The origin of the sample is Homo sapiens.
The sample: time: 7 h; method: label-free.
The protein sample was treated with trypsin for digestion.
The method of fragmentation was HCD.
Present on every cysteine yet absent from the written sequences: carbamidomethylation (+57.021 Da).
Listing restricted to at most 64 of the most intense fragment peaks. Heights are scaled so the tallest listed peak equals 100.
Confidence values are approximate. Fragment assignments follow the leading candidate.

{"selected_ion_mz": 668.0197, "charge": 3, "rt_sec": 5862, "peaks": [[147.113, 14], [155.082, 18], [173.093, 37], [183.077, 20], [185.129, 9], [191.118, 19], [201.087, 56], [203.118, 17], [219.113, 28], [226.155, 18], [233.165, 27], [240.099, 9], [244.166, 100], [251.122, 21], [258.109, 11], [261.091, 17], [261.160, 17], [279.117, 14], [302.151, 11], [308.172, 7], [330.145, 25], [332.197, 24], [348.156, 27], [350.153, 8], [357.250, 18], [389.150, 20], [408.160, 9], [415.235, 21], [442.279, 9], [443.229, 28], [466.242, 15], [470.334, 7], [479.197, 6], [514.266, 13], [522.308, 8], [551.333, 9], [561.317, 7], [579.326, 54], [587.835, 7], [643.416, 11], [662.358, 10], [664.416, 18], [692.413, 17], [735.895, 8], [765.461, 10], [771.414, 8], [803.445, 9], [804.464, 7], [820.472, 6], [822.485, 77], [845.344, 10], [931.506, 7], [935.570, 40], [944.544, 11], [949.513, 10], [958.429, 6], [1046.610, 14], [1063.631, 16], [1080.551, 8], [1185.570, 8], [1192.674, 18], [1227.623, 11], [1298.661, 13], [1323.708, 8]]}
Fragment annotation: 147.113 = y1 +K, 244.166 = y2 +P, 357.250 = y3 +L, 470.334 = y4 +L, 664.416 = y6 +GH, 765.461 = y7 +T, 822.485 = y8 +G, 935.570 = y9 +L, 1063.631 = y10 +Q, 1192.674 = y11 +E, 1323.708 = y12 +M, 662.358 = y12++, 735.895 = y13++ +F, 771.414 = y14++ +A, 201.087 = b2 +EA, 348.156 = b3 +F, 226.155 = y2-H2O, 1046.610 = y10-NH3, 587.835 = y11-H2O++, 183.077 = b2-H2O, 330.145 = b3-H2O, 443.229 = b4-H2O, 514.266 = b5-H2O, 173.093 = a2, 185.129 = internal-LA, 191.118 = internal-AF-CO, 219.113 = internal-AF, 233.165 = internal-FL-CO, 240.099 = internal-EQ-H2O, 251.122 = internal-FM-CO, 258.109 = internal-EQ, 261.091 = internal-ME, 261.160 = internal-FL, 279.117 = internal-FM, 308.172 = internal-GHL, 332.197 = internal-AFL, 350.153 = internal-AFM, 389.150 = internal-MEQ, 408.160 = internal-FME, 479.197 = internal-AFME
Candidates:
1. EAFLAFMEQLGTGHLLPK, probability 0.99
Modified residues: none; Calculated mass: 2001.0394 Da; Precursor error: -1.0 ppm; Matched intensity: 73%; Backbone bonds with an ion: 15 of 17; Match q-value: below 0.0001; Measured neutral mass: 2001.037 Da